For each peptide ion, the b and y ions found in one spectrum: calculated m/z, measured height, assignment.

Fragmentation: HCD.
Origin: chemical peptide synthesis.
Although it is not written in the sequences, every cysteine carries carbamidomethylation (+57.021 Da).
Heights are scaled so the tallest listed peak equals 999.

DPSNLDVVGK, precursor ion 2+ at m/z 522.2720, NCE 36
<pre>
- 147.113	190 [y1]
- 204.134	999 [y2]
- 213.087	300 [b2]
- 300.119	160 [b3]
- 303.203	649 [y3]
- 402.271	320 [y4]
- 414.162	90 [b4]
- 464.759	180 [y9 2+]
- 517.298	390 [y5]
- 527.246	160 [b5]
- 630.382	260 [y6]
- 642.273	70 [b6]
- 741.341	50 [b7]
- 744.425	260 [y7]
- 831.457	480 [y8]
- 928.510	10 [y9]
</pre>

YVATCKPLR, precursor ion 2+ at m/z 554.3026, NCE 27
<pre>
- 175.119	50 [y1]
- 263.139	450 [b2]
- 334.176	100 [b3]
- 337.194	30 [y5 2+]
- 385.256	160 [y3]
- 387.718	120 [y6 2+]
- 423.237	829 [y7 2+]
- 435.224	30 [b4]
- 472.771	280 [y8 2+]
- 513.351	90 [y4]
- 595.254	20 [b5]
- 673.381	200 [y5]
- 723.349	20 [b6]
- 774.429	290 [y6]
- 845.466	999 [y7]
- 933.486	20 [b8]
- 944.535	40 [y8]
</pre>

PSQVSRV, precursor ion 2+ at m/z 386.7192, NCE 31
<pre>
- 185.092	90 [b2]
- 274.187	20 [y2]
- 313.151	30 [b3]
- 361.219	180 [y3]
- 460.288	200 [y4]
- 588.346	320 [y5]
- 675.378	999 [y6]
</pre>

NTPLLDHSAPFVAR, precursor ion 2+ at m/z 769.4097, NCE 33
<pre>
- 175.119	90 [y1]
- 216.098	130 [b2]
- 246.156	50 [y2]
- 313.151	30 [b3]
- 345.224	10 [y3]
- 426.235	60 [b4]
- 442.741	70 [y8 2+]
- 500.254	40 [y9 2+]
- 539.319	20 [b5]
- 556.796	120 [y10 2+]
- 589.346	190 [y5]
- 613.338	50 [y11 2+]
- 654.346	10 [b6]
- 660.383	140 [y6]
- 661.864	999 [y12 2+]
- 712.388	70 [y13 2+]
- 747.415	270 [y7]
- 791.405	20 [b7]
- 878.437	20 [b8]
- 884.474	330 [y8]
- 949.474	20 [b9]
- 999.501	280 [y9]
- 1112.585	130 [y10]
- 1225.669	50 [y11]
- 1322.722	150 [y12]
</pre>

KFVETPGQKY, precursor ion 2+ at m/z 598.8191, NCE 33
<pre>
- 182.081	91 [y1]
- 276.171	182 [b2]
- 310.176	454 [y2]
- 375.239	182 [b3]
- 438.235	45 [y3]
- 495.256	114 [y4]
- 504.282	136 [b4]
- 592.309	999 [y5]
- 605.329	318 [b5]
- 693.357	341 [y6]
- 702.382	23 [b6]
- 759.404	159 [b7]
- 822.399	227 [y7]
- 887.462	386 [b8]
- 921.468	568 [y8]
- 1015.557	45 [b9]
- 1068.536	386 [y9]
</pre>

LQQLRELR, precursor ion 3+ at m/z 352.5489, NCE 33
<pre>
- 175.119	400 [y1]
- 242.150	30 [b2]
- 287.177	50 [y4 2+]
- 288.203	480 [y2]
- 343.719	100 [y5 2+]
- 407.748	470 [y6 2+]
- 417.246	170 [y3]
- 471.778	999 [y7 2+]
- 768.436	40 [b6]
</pre>

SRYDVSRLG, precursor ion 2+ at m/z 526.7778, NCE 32
<pre>
- 189.123	160 [y2]
- 244.140	180 [b2]
- 345.224	50 [y3]
- 354.669	20 [b6 2+]
- 407.204	40 [b3]
- 432.257	230 [y4]
- 432.720	699 [b7 2+]
- 483.262	70 [y8 2+]
- 489.262	70 [b8 2+]
- 522.231	869 [b4]
- 531.325	999 [y5]
- 621.299	410 [b5]
- 646.352	470 [y6]
- 708.331	140 [b6]
- 809.415	909 [y7]
</pre>

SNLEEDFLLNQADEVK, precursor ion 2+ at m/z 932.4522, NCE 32
<pre>
- 147.113	280 [y1]
- 202.082	999 [b2]
- 246.181	190 [y2]
- 315.166	310 [b3]
- 375.224	120 [y3]
- 490.251	160 [y4]
- 561.288	190 [y5]
- 688.278	110 [b6]
- 689.346	100 [y6]
- 803.389	539 [y7]
- 916.473	460 [y8]
- 948.431	70 [b8]
- 1029.557	300 [y9]
- 1061.515	60 [b9]
- 1176.626	190 [y10]
- 1291.653	210 [y11]
- 1420.695	230 [y12]
- 1549.738	130 [y13]
</pre>

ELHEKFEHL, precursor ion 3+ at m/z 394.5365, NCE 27
<pre>
- 132.102	666 [y1]
- 269.161	440 [y2]
- 273.140	95 [y4 2+]
- 337.187	155 [y5 2+]
- 380.193	333 [b3]
- 392.703	392 [b6 2+]
- 398.203	202 [y3]
- 401.708	131 [y6 2+]
- 457.224	48 [b7 2+]
- 470.238	999 [y7 2+]
- 509.235	71 [b4]
- 525.754	202 [b8 2+]
- 526.780	214 [y8 2+]
- 545.272	452 [y4]
- 673.367	143 [y5]
- 784.399	71 [b6]
- 802.409	166 [y6]
</pre>

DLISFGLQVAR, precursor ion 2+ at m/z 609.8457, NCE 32
<pre>
- 175.119	60 [y1]
- 229.118	569 [b2]
- 246.156	50 [y2]
- 342.202	90 [b3]
- 345.224	50 [y3]
- 395.732	30 [y7 2+]
- 429.234	40 [b4]
- 473.283	100 [y4]
- 586.367	70 [y5]
- 643.389	450 [y6]
- 790.457	320 [y7]
- 877.489	999 [y8]
- 990.573	180 [y9]
</pre>

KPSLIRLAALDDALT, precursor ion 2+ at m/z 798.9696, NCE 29
<pre>
- 120.066	20 [y1]
- 226.155	80 [b2]
- 233.150	90 [y2]
- 426.271	20 [b4]
- 440.292	10 [b8 2+]
- 475.811	20 [b9 2+]
- 532.353	50 [b10 2+]
- 539.355	20 [b5]
- 589.866	100 [b11 2+]
- 647.380	470 [b12 2+]
- 682.898	999 [b13 2+]
- 695.456	20 [b6]
- 734.922	20 [y14 2+]
- 739.440	639 [b14 2+]
- 808.540	20 [b7]
- 879.577	40 [b8]
- 950.615	40 [b9]
- 1058.584	10 [y10]
- 1063.699	30 [b10]
- 1178.726	30 [b11]
- 1293.753	60 [b12]
- 1364.790	130 [b13]
- 1371.784	40 [y13]
- 1468.837	60 [y14]
</pre>

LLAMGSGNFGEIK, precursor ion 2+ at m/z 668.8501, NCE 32
<pre>
- 147.113	70 [y1]
- 227.175	999 [b2]
- 260.197	100 [y2]
- 298.213	579 [b3]
- 389.239	20 [y3]
- 446.261	150 [y4]
- 520.247	50 [y10 2+]
- 593.329	110 [y5]
- 707.372	40 [y6]
- 764.394	150 [y7]
- 851.426	160 [y8]
- 891.439	30 [b9]
- 908.447	789 [y9]
- 1039.488	360 [y10]
- 1110.525	579 [y11]
- 1223.609	40 [y12]
</pre>

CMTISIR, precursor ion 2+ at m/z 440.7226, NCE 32
<pre>
- 175.119	140 [y1]
- 288.203	40 [y2]
- 292.078	90 [b2]
- 375.235	330 [y3]
- 393.126	70 [b3]
- 488.319	250 [y4]
- 589.367	999 [y5]
- 720.407	180 [y6]
</pre>

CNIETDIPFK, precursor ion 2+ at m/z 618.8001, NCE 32
<pre>
- 147.113	150 [y1]
- 275.081	460 [b2]
- 294.181	130 [y2]
- 388.165	140 [b3]
- 391.234	999 [y3]
- 504.318	220 [y4]
- 517.208	30 [b4]
- 720.393	200 [y6]
- 733.282	30 [b6]
- 849.435	270 [y7]
- 962.519	160 [y8]
- 1076.562	30 [y9]
</pre>